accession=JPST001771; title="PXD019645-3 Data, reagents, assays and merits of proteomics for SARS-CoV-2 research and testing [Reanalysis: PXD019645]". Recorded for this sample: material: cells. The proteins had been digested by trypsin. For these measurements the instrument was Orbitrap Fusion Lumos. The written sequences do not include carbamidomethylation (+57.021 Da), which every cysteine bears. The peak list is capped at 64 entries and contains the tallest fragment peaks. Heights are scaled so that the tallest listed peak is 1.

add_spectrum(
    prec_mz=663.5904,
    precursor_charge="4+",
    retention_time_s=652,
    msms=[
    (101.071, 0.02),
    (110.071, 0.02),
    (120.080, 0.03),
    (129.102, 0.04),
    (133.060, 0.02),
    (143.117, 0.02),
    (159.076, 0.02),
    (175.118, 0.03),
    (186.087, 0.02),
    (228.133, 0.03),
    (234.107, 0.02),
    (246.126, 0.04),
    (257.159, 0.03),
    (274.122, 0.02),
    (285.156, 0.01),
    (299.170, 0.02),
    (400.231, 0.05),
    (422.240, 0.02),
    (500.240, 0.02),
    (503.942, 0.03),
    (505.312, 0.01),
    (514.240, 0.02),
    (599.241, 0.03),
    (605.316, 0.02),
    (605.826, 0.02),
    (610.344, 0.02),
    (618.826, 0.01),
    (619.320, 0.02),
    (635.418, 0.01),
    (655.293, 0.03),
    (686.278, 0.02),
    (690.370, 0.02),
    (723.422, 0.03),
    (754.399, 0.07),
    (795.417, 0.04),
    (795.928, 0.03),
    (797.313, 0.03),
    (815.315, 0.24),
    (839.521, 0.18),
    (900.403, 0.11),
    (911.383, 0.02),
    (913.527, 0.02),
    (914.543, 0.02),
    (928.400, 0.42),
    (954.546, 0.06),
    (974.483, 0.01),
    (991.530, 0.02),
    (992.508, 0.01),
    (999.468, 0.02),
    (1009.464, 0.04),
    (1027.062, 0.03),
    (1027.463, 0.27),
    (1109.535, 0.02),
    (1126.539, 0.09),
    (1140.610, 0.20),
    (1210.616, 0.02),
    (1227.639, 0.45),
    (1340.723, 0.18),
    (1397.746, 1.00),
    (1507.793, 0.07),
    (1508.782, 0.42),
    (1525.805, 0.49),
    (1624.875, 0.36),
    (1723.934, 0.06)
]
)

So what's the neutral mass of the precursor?
Result 2650.332 Da; calc: (m/z − 1.00728) × 4.

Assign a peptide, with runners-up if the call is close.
{"CLMGHSEIVVQGLSGEDVLARPQR": "99%"}

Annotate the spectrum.
1397.746 -> y13, 1525.805 -> y14, 1227.639 -> y11, 1508.782 -> y14-NH3, 928.400 -> b8, 1624.875 -> y15, 1027.463 -> b9, 815.315 -> b7, 1140.610 -> y10, 1340.723 -> y12, 839.521 -> y7, 900.403 -> a8, 1126.539 -> b10, 754.399 -> y14-H2O^2, 1507.793 -> y14-H2O, 954.546 -> y8, 1723.934 -> y16, 400.231 -> y3, 246.126 -> a2, 1009.464 -> b9-H2O, 228.133 -> int VQ, 723.422 -> y6-NH3, 175.118 -> y1, 1027.062 -> y19^2, 599.241 -> b5, 797.313 -> b7-H2O, 514.240 -> b9^2, 274.122 -> b2, 101.071 -> Q immonium, 186.087 -> int QG, 690.370 -> y13-H2O^2, 686.278 -> b6, 610.344 -> y5-NH3, 110.071 -> H immonium, 999.468 -> a9, 605.316 -> y11-H2O^2, 1210.616 -> y11-NH3, 299.170 -> int QGL, 285.156 -> int VQG

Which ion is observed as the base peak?
The m/z 1397.746 peak is y13, meaning the last 13 residues (GLSGEDVLARPQR), charge 1+.

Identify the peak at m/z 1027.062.
The annotation at m/z 1027.062 is y19^2, which stands for the last 19 residues (SEIVVQGLSGEDVLARPQR), charge 2+.

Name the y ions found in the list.
y1, y3, y7, y8, y10, y11, y12, y13, y14, y15, y16 and y19.

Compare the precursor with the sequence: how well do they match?
Expected m/z 663.5903; deviation +0.2 ppm.